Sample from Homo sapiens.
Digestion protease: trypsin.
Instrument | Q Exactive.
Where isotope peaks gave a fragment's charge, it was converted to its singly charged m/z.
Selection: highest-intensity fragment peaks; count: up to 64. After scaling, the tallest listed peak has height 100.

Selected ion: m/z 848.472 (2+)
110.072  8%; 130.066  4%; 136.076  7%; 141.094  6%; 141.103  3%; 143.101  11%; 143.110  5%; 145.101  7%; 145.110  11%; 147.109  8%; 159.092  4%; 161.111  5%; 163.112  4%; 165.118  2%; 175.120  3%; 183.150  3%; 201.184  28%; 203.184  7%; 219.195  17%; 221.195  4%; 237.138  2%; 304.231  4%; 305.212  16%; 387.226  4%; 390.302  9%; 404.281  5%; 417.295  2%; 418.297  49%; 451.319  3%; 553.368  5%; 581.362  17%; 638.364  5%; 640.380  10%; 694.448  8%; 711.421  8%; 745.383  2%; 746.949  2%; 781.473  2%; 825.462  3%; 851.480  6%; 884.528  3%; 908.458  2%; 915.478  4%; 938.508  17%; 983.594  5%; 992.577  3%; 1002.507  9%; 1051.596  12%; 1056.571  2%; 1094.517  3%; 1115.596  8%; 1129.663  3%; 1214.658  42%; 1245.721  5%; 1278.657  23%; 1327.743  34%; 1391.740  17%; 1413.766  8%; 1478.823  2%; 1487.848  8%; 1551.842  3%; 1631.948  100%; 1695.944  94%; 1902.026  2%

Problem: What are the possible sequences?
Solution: (+304.21)-IYISGM(+15.99)APRPSLA
Certainty: 99%

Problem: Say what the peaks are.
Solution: immonium Y = 136.076, cleaved tag = 305.212, y4 = 387.226, a1 = 390.302, b1 = 418.297, a2 = 553.368, b2 = 581.362, y6 = 640.380, b3 = 694.448, y7 = 711.421, b4 = 781.473, y9-CH4SO = 851.480, y9 = 915.478, y10-CH4SO = 938.508, b7-CH4SO = 992.577, y10 = 1002.507, y11-CH4SO = 1051.596, b7 = 1056.571, y11 = 1115.596, y12-CH4SO = 1214.658, y12 = 1278.657, p = 1695.944

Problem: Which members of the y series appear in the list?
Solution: y4, y6, y7, y9, y10, y11 and y12.

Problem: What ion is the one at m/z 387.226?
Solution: The ion observed at m/z 387.226 is y4. It represents the last 4 residues (PSLA), charge 1+.

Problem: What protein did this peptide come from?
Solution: Vitronectin (VTN, P04004), residues 354 to 366.

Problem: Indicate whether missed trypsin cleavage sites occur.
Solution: No site was missed.